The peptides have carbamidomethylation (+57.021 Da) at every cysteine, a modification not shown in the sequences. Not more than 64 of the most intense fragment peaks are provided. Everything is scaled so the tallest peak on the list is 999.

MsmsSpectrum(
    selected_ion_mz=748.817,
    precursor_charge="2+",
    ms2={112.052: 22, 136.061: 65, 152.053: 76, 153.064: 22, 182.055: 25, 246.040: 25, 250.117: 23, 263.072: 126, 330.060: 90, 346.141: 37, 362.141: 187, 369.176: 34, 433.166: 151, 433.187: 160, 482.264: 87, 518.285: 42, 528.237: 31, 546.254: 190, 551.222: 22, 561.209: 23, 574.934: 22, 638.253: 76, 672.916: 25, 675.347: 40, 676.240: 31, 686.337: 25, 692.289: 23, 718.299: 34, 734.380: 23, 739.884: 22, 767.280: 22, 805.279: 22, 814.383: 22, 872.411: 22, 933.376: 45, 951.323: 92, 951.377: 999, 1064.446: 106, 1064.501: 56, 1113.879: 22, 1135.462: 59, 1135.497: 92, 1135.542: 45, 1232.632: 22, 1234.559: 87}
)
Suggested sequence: DM(+15.99)VAIPSESCDEK, 99%
Modifications: oxidation on M2 | Elemental formula: C59H97N15O26S2 | Explained intensity: 60% | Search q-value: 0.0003 | Source protein: Uncharacterized protein YgeY (ygeY, P65809) | Residues: 27-39 | Protein's organism: Escherichia coli | Precursor neutral mass: 1495.619 Da
Peak identities:
263.072	b2+
362.141	b3+
369.176	b4-CH4SO+
482.264	b5-CH4SO+
546.254	b5+
551.222	y4+
638.253	y5+
767.280	y6+
933.376	y8-H2O+
951.377	y8+
1064.446	y9+
1135.497	y10+
1234.559	y11+

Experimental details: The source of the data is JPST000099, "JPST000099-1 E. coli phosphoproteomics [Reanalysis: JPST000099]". Species of origin: Escherichia coli. Experimental condition: extract: phosphopeptide enrichment. Digestion protease: trypsin. Source instrument: TripleTOF 5600.